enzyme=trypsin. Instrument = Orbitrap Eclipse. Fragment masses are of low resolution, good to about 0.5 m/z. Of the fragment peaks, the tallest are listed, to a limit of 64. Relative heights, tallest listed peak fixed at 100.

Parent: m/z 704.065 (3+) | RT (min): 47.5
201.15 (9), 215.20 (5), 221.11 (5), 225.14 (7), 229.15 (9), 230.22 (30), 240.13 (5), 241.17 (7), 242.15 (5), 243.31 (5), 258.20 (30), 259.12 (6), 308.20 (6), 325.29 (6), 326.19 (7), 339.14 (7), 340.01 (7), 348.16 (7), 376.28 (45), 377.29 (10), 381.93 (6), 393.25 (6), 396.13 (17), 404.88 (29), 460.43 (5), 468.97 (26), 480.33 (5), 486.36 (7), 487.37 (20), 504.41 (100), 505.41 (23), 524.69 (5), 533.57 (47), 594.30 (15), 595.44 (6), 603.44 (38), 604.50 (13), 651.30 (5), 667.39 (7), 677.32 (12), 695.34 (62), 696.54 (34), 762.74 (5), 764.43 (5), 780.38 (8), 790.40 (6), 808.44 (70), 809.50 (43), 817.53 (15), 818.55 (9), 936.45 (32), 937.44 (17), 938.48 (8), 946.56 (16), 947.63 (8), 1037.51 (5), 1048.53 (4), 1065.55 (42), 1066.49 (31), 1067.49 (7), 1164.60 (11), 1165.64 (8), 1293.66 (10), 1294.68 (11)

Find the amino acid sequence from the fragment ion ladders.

The precursor ion at m/z 704.065 carries charge 3+, so its neutral mass is 2109.173 Da.

Starting from water plus a proton (19.018), the y series reads from the C-terminus:
y1 376.28: +357.26 = K(+229.16)
y2 504.41: +128.13 = Q
y3 603.44: +99.03 = V
y5 817.53: +214.09 = a gap (could be D + V, or L/I + T, in either order)
y6 946.56: +129.03 = E
Difference between MH+ and the last y ion: 1163.62 = a stretch that the mass alone does not identify

Beginning at a proton (1.007), read the b ions from the N-terminus:
b1 393.25: +392.24 = Y with the terminal +229.16
b2 480.33: +87.08 = S
b3 594.30: +113.97 = N
b4 695.34: +101.04 = T
b5 808.44: +113.10 = L/I
b6 936.45: +128.01 = Q
b7 1065.55: +129.10 = E
b8 1164.60: +99.05 = V
b9 1293.66: +129.06 = E

Together the steps give (tmt)-YSNTLQEVE[gap 214.09]VQK(tmt), with each open stretch written as its mass. Any L could be I.

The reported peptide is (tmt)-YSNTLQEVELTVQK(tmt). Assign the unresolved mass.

214.09 = LT (calculated 214.132)
Calculated mass 2109.172 Da; observed 2109.173 Da.

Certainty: 99%
Ions assigned: {"y1": 376.28, "y1 M+1": 377.29, "b1": 393.25, "b5^2+": 404.88, "b6^2+": 468.97, "b2": 480.33, "y2-H2O": 486.36, "y2-NH3": 487.37, "y2": 504.41, "y2 M+1": 505.41, "b7^2+": 533.57, "b3": 594.30, "b3 M+1": 595.44, "y3": 603.44, "y3 M+1": 604.50, "a4": 667.39, "b4-H2O": 677.32, "b4": 695.34, "b5-H2O": 790.40, "b5": 808.44, "b5 M+1": 809.50, "y5": 817.53, "y5 M+1": 818.55, "b6": 936.45, "b6 M+1": 937.44, "y6": 946.56, "y6 M+1": 947.63, "b7-NH3": 1048.53, "b7": 1065.55, "b7 M+1": 1066.49, "b8": 1164.60, "b8 M+1": 1165.64, "b9": 1293.66}